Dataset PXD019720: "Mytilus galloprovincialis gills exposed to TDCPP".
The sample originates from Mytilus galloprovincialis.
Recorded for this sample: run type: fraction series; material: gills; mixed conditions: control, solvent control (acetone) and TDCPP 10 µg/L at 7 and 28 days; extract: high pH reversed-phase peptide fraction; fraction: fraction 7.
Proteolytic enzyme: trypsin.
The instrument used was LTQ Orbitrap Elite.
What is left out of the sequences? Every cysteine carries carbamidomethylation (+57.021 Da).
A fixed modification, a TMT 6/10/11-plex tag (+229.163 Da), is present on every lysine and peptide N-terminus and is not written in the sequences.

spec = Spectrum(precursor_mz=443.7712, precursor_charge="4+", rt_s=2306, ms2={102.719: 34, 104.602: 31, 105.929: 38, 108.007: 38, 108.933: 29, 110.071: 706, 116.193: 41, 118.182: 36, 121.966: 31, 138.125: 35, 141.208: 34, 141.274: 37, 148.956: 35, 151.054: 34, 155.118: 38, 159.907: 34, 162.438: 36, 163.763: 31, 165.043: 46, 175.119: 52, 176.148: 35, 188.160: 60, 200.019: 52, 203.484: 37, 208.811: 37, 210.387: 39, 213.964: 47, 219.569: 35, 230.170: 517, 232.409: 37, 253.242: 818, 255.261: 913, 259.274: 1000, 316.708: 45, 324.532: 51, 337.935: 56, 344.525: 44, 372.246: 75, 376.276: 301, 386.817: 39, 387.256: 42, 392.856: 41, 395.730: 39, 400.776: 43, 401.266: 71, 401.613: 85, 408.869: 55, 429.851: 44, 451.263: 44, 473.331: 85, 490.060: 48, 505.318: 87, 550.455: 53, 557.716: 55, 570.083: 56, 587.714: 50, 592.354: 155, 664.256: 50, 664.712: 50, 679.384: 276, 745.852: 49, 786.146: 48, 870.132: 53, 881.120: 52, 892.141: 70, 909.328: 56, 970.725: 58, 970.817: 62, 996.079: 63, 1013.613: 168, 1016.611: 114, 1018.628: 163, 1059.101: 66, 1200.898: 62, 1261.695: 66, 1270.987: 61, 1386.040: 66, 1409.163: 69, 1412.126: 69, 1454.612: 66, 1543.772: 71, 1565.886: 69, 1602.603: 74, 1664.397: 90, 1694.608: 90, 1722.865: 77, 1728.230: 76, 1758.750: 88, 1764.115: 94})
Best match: KNVHGVSSEK - 0.98
Formula: C69[13C]12H137N18[15N]3O22
Theoretical neutral mass: 1771.0561 Da
Cleavages seen: 5 of 9
Protein: Sperm-associated antigen 8 (MGAL_10B089814, A0A8B6HUQ2)
Neutral mass: 1771.056 Da
Residues whose order the peaks leave open: K1-V3, H4-V6
Marked peaks: {"110.071": "immonium H", "230.170": "cleaved tag", "376.276": "y1", "679.384": "y4", "592.354": "y3", "505.318": "y2", "400.776": "b3++"}